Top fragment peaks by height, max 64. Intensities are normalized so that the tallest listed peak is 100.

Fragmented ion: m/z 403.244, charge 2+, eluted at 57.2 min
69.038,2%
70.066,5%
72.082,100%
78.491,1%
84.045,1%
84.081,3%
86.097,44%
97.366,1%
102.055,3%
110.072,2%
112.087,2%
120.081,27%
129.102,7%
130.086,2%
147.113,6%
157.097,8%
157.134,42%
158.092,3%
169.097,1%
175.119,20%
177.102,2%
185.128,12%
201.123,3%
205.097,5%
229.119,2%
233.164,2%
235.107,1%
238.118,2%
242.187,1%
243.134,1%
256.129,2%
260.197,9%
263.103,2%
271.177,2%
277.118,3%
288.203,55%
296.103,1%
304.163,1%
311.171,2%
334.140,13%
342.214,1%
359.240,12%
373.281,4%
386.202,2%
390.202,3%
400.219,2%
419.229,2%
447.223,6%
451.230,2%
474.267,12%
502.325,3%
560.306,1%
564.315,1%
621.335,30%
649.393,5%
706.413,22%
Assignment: VGFEILK (99%)
Elemental formula: C39H64N8O10 | Explained intensity: 55% | Bond coverage: 6 of 6 | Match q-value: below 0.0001 | From protein: 4-hydroxy-3-methylbut-2-en-1-yl diphosphate synthase (flavodoxin) (ispG, A1B323) | Organism: Paracoccus denitrificans | Observed mass: 804.473 Da | Order not fixed by the main ion series: none
Peaks accounted for: [(147.11, "y1"), (260.20, "y2"), (373.28, "y3"), (502.33, "y4"), (649.39, "y5"), (706.41, "y6"), (157.10, "b2"), (304.16, "b3"), (130.09, "y1-NH3"), (242.19, "y2-H2O"), (129.10, "a2"), (177.10, "int. GF-CO"), (205.10, "int. GF"), (243.13, "int. EI"), (277.12, "int. FE"), (334.14, "int. GFE"), (390.20, "int. FEI"), (447.22, "int. GFEI"), (72.08, "immonium V"), (84.05, "immonium E-H2O"), (84.08, "immonium K-NH3"), (86.10, "immonium L/I"), (102.06, "immonium E"), (120.08, "immonium F")]

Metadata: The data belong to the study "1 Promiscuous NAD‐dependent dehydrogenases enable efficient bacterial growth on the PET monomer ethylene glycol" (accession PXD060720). Material from Paracoccus denitrificans SD1 was analysed. Sample conditions: material: cells. Proteins were cut into peptides with trypsin. Data were collected with HCD fragmentation on Orbitrap Exploris 480.